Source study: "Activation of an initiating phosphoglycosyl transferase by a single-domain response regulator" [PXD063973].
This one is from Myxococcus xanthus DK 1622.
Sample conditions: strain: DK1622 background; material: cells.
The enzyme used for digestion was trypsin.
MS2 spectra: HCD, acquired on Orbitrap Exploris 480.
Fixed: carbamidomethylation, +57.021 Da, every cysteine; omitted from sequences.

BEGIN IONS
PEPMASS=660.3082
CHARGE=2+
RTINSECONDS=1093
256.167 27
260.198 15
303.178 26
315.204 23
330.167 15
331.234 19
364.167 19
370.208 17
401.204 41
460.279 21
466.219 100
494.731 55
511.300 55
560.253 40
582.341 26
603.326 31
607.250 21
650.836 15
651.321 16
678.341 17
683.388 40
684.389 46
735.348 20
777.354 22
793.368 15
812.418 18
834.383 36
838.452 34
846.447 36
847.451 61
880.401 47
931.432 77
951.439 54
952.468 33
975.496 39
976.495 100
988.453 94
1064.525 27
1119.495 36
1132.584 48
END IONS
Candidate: SLMGPGGIQDCGK - firm
Modified residues: only the fixed ones; Molecular formula: C53H90N16O19S2; Calculated monoisotopic mass: 1318.6010 Da; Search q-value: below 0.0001; Source protein: succinate dehydrogenase (sdhB, Q1D6J0); Residues: 209-221; Protein's organism: Myxococcus xanthus; Measured neutral mass: 1318.602 Da; Residues whose order the peaks leave open: S1-L2, G7-I8, Q9-D10, C11-K13
Marked peaks:
ion	m/z
y3	364.167
y9²⁺	466.219
y10²⁺	494.731
y11²⁺	560.253
y5	607.250
y7	777.354
y8	834.383
y9	931.432
y10	988.453
y11	1119.495